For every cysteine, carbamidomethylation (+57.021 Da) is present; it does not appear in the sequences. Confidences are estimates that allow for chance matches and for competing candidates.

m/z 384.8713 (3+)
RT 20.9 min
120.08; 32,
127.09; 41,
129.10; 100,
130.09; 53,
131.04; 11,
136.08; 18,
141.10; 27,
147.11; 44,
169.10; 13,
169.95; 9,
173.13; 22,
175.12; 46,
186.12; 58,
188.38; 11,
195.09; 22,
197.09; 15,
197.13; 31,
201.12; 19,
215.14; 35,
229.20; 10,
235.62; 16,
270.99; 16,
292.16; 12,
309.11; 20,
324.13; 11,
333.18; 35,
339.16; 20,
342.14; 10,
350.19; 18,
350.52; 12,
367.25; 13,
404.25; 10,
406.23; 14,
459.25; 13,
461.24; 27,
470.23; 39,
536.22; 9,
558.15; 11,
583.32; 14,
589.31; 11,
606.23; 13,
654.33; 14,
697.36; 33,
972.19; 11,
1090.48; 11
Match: NVELNIHGEK (secure, 99%)
Elemental formula: C49H81N15O17
Theoretical neutral mass: 1151.5935 Da
Precursor mass error: -1.2 ppm
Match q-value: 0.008
Measured neutral mass: 1151.592 Da
Identified fragments: 147.11 (y1), 333.18 (y3), 470.23 (y4), 235.62 (y4²⁺), 583.32 (y5), 292.16 (y5²⁺), 697.36 (y6), 129.10 (y1-H2O), 130.09 (y1-NH3), 461.24 (y8-H2O²⁺), 197.09 (b2-NH3), 186.12 (a2), 324.13 (internal HGE)

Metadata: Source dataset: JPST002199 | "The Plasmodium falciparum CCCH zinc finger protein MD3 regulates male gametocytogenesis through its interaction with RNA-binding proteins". Conditions of this sample: organism: Plasmodium falciparum. Proteolysis was carried out with trypsin. Precursors were fragmented using HCD.